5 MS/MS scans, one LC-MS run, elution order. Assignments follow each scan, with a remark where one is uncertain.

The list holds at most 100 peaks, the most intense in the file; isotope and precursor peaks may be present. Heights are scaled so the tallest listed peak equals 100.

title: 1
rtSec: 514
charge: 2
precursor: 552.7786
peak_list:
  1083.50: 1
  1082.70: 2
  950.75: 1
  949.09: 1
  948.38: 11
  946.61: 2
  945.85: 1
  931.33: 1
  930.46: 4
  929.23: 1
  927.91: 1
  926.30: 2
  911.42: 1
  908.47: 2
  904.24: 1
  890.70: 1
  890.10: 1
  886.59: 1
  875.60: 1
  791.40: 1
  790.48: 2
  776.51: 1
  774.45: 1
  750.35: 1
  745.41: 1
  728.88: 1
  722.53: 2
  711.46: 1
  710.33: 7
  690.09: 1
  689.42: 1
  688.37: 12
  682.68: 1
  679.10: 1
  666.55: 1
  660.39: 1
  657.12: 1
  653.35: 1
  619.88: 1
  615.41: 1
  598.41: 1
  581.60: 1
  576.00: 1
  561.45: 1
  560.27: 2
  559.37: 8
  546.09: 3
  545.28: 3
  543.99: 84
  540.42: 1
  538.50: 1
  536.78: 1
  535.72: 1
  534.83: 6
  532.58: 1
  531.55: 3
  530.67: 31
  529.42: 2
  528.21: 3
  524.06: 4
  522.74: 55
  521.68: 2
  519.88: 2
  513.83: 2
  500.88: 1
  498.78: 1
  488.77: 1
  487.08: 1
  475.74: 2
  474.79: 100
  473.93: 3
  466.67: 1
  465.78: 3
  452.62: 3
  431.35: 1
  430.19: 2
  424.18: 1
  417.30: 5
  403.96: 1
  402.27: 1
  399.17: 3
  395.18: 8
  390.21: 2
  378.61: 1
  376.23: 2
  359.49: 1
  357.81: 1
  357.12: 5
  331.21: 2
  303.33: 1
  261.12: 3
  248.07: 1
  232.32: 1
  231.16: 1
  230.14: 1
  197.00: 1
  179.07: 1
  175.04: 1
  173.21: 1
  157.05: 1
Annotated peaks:
331.21  b1
395.18  y3
430.19  b2
528.21  y4-H2O
543.99  parent-H2O^2
546.09  y4
559.37  b3
560.27  b3 iso1
710.33  b4
711.46  b4 iso1
930.46  b6
931.33  b6 iso1
Assignment: (tmt)-TVEEYGR plus a sodium ion in place of a proton (+21.982 Da), site not determined (fair, 70%); alternatively anything else (speculative, 30%)
Observed mass: 1103.543 Da

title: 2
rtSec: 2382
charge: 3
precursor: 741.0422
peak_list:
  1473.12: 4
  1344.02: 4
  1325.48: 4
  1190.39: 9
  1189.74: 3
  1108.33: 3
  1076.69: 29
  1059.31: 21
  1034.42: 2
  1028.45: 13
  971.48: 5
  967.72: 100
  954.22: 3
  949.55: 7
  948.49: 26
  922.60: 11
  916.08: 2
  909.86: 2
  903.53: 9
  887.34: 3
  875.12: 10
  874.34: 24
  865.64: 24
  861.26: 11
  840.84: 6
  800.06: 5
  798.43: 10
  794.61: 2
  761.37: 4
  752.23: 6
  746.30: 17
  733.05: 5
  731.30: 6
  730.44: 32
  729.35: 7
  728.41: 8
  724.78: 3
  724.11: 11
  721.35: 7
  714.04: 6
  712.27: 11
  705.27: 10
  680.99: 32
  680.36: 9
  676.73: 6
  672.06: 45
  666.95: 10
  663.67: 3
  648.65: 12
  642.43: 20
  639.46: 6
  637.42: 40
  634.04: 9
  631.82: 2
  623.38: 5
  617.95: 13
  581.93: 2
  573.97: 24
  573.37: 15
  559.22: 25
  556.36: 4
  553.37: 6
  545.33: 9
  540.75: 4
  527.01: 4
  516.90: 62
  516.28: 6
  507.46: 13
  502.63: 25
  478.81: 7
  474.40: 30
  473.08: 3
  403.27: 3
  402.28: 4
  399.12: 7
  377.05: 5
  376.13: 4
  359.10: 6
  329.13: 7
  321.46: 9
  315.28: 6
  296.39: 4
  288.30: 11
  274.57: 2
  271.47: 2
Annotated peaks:
288.30  y2
474.40  b2
516.90  b8^2
545.33  b3
573.37  b9^2
637.42  b10^2
642.43  b4
672.06  b11-H2O^2
680.99  b11^2
730.44  y6
731.30  y6 iso1
746.30  b12^2
798.43  b6
865.64  y16-H2O^2
874.34  y16^2
948.49  y8
949.55  y8 iso1
967.72  b16^2
1076.69  y9
1189.74  y10
Assignment: (tmt)-EDAPVGPHLQSMPSEQ(deam)IR (good, 85%); alternatively anything else (speculative, 15%)
Modified residues: a TMT 6/10/11-plex tag on the N-terminus and deamidation on Q16; Molecular formula: C92[13C]4H154N25[15N]O32S; Observed mass: 2220.105 Da

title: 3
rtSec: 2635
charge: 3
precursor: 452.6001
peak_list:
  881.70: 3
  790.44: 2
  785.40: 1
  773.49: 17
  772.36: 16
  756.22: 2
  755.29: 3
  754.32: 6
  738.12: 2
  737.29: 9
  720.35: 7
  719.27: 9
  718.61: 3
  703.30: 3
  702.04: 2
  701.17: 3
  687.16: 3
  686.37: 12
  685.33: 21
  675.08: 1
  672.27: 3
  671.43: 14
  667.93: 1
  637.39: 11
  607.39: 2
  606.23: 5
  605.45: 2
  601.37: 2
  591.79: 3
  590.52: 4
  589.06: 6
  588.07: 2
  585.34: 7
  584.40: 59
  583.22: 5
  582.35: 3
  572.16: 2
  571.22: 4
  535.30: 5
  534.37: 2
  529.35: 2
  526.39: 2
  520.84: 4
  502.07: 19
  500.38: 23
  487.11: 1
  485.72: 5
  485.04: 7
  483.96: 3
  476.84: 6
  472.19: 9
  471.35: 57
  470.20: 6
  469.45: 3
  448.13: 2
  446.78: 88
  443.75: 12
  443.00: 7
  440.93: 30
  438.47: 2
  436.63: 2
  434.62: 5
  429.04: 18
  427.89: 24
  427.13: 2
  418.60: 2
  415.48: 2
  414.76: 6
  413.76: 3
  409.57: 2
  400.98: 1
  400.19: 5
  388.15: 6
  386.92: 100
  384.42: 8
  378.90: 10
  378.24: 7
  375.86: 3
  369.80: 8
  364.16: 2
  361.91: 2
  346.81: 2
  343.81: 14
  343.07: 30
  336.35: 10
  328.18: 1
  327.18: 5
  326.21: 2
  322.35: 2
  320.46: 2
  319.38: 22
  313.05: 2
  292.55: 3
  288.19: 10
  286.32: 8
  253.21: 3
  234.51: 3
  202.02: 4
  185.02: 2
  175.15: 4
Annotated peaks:
175.15  y1
288.19  y2
336.35  b5^2
343.07  y6^2
386.92  y7^2
400.19  b2
427.89  b7^2
446.78  parent-H2O^3
471.35  b3
472.19  b3 iso1
571.22  y5
572.16  y5 iso1
584.40  b4
585.34  b4 iso1
671.43  b5
672.27  b5 iso1
685.33  y6
686.37  y6 iso1
772.36  y7
Assignment: (tmt)-GLALSNS(-h2o)DVIR (fair, 65%); alternatively (tmt)-GLALS(-h2o)NSDVIR (speculative, 15%); alternatively (tmt)-GLALSNSD(-h2o)VIR (speculative, 10%); alternatively anything else (speculative, 10%)
Same sequence; the site is what is uncertain.
Observed mass: 1354.778 Da

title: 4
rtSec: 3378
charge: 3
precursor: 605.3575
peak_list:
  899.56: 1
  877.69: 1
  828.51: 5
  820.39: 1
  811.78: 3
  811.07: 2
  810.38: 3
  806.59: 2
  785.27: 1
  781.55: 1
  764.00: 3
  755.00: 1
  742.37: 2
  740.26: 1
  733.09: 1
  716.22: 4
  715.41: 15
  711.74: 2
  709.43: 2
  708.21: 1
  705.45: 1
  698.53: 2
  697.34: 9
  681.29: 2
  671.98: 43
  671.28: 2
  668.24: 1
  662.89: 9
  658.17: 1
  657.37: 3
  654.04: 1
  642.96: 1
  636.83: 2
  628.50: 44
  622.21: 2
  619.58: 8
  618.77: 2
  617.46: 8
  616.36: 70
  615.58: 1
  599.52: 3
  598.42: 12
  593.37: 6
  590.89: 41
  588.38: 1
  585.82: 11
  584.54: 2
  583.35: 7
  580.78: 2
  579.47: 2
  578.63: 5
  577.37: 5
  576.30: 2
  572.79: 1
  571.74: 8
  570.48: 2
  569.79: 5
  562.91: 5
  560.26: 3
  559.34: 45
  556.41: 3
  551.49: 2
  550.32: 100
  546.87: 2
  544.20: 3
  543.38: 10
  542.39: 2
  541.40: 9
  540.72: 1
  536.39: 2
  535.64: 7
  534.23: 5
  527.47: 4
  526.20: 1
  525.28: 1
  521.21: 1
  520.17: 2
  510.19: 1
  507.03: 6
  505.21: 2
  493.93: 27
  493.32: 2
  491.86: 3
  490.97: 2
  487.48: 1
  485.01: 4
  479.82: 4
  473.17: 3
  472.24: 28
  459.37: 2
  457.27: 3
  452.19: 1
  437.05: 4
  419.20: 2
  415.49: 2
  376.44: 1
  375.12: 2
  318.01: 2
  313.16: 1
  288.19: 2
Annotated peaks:
472.24  y4
473.17  y4 iso1
493.93  b7^2
541.40  b8-H2O^2 or y5-H2O
550.32  b8^2
559.34  y5
560.26  y5 iso1
590.89  b9-H2O^2
598.42  y6-H2O
599.52  y6-H2O iso1
616.36  y6
617.46  y6 iso1
628.50  b10^2
657.37  b4
662.89  b11-H2O^2
671.98  b11^2
697.34  y7-H2O
698.53  y7-H2O iso1
715.41  y7
716.22  y7 iso1
764.00  b13^2
828.51  y8
Assignment: K(tmt)GEISELLVGSPSIR (good, 95%)
Modified residues: a TMT 6/10/11-plex tag on K1; Molecular formula: C77[13C]4H141N20[15N]O25; Observed mass: 1813.051 Da

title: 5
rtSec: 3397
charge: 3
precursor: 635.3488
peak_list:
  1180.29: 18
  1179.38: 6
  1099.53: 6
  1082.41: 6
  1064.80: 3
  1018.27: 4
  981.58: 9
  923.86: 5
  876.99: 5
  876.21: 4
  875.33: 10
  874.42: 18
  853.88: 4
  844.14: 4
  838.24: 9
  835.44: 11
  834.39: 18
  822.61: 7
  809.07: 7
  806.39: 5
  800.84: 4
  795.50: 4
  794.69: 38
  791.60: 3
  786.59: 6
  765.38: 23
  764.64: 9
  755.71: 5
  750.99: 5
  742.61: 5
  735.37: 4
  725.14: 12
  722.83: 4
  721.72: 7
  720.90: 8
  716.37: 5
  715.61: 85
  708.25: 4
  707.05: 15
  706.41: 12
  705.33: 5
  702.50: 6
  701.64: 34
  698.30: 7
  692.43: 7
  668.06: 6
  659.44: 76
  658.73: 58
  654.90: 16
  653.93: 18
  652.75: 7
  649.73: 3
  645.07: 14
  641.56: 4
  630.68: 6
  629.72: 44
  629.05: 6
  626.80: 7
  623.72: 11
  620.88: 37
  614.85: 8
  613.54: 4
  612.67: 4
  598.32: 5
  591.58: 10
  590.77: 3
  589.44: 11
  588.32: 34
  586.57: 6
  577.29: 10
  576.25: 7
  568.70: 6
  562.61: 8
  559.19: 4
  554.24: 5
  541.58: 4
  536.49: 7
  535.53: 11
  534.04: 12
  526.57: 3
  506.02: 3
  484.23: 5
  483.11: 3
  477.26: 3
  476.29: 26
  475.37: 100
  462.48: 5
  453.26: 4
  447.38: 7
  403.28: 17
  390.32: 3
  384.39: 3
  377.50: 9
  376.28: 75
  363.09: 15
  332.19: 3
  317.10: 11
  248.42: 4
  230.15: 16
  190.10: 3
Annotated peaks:
317.10  b1
376.28  y1
475.37  y2
476.29  y2 iso1
577.29  b3
588.32  y3
589.44  y3 iso1
658.73  b9^2
705.33  b4
706.41  b10-H2O^2
715.61  b10^2
765.38  b11^2
794.69  y11^2
822.61  y5
834.39  b5
835.44  b5 iso1
981.58  b6
Assignment: (tmt)-SPYQEFTD(-h2o)HLVK(tmt) (fair, 80%); alternatively (tmt)-SPYQEFT(-h2o)DHLVK(tmt) (speculative, 10%)
Same sequence; the site is what is uncertain.
Observed mass: 1903.025 Da

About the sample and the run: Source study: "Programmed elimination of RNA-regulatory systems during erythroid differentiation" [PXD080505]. Species in the dataset: Homo sapiens and Mus musculus. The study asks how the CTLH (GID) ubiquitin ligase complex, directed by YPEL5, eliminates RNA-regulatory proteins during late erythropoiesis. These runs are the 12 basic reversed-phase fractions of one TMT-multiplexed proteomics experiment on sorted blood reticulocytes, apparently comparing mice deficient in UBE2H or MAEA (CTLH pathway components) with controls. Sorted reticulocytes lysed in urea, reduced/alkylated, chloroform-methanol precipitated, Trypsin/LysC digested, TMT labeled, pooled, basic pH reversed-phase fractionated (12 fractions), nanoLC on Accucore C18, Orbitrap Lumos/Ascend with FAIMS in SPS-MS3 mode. Recorded for this sample: material: sorted blood reticulocytes; method: TMT multiplexed, SPS-MS3 with FAIMS; fraction: BPRP fraction 06. Enzymatic digestion was performed using trypsin. Spectra were acquired by CID fragmentation. Fragment tolerance: 0.5 m/z.